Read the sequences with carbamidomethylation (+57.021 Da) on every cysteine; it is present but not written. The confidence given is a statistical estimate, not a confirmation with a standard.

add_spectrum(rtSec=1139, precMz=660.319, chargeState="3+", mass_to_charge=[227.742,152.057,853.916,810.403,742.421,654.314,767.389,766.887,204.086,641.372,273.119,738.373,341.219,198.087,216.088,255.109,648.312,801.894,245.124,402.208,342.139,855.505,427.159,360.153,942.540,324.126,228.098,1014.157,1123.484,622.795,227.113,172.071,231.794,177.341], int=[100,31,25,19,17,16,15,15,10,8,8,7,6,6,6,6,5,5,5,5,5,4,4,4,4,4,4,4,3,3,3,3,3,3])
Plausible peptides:
* GGGTSSGGSSSTNSLTGSRPPK [strong, 90%]
Elemental formula: C77H131N27O34 | Intensity explained: 49% | Bonds covered: 10 of 21
Peak annotations: 853.916 (y18 2+); 810.403 (y17 2+); 742.421 (y7); 654.314 (parent-H2O 3+); 767.389 (y16 2+ 13C); 766.887 (y16 2+); 641.372 (y6); 273.119 (b4); 738.373 (y15 2+); 341.219 (y3); 255.109 (b4-H2O); 801.894 (y17-NH3 2+); 245.124 (a4); 402.208 (internal-TGSR); 342.139 (b5-H2O); 855.505 (y8); 360.153 (b5); 942.540 (y9); 172.071 (b3)

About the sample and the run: Cleaved with trypsin. Peptides were fragmented with HCD.